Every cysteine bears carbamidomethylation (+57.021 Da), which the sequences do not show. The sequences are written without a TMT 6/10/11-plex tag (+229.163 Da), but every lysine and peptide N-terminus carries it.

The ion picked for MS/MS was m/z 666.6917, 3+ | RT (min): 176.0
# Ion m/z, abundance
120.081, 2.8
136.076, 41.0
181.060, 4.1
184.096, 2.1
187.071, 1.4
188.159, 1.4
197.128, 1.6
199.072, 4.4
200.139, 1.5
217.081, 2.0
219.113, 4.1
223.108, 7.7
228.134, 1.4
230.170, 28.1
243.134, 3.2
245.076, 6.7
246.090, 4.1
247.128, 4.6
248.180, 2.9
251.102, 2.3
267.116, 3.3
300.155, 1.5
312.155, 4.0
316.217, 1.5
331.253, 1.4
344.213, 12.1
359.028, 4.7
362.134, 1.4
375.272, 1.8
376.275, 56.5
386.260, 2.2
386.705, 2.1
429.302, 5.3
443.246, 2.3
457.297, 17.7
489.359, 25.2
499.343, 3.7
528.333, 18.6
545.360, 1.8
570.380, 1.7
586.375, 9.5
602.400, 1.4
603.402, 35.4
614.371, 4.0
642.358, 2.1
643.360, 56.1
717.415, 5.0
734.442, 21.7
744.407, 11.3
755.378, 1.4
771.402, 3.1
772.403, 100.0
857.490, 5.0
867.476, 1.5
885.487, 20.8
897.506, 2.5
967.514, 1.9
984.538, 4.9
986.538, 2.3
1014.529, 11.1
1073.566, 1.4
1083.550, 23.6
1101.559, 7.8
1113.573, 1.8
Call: NLADEIESYMNLK [very strong]
Molecular formula: C82[13C]8H146N18[15N]2O28S; Monoisotopic mass: 1997.0545 Da; Mass error: -0.6 ppm; Bond coverage: 12 of 12; Measured neutral mass: 1997.053 Da; Order not shown by the fragments: none
Peak labels: 136.076: imm. Y; 187.071: int. AD; 199.072: int. ES-H2O; 200.139: int. NL-CO; 217.081: int. ES; 223.108: int. SY-CO; 228.134: int. NL; 230.170: tag ion; 243.134: int. EI; 245.076: int. DE; 246.090: int. MN; 251.102: int. SY; 300.155: int. LAD; 316.217: a1; 344.213: b1; 376.275: y1; 429.302: a2; 457.297: b2; 489.359: y2; 528.333: b3; 586.375: y3-NH3; 603.402: y3; 643.360: b4; 717.415: y4-NH3; 734.442: y4; 744.407: a5; 755.378: b5-NH3; 772.403: b5; 857.490: a6; 867.476: b6-H2O; 885.487: b6; 897.506: y5; 967.514: y6-NH3; 984.538: y6; 986.538: a7; 1014.529: b7; 1073.566: a8; 1083.550: b8-H2O; 1101.559: b8; 1113.573: y7

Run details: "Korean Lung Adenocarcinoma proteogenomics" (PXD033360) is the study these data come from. The specimen is from Homo sapiens. Experimental condition: material: lung tissue; clinical group: never-smoker lung adenocarcinoma without EGFR or ALK alteration; extract: tryptic peptides, high-pH reversed-phase fraction, global proteome; fraction: 20. The protease used was trypsin. Instrument = Q Exactive; fragmentation = HCD.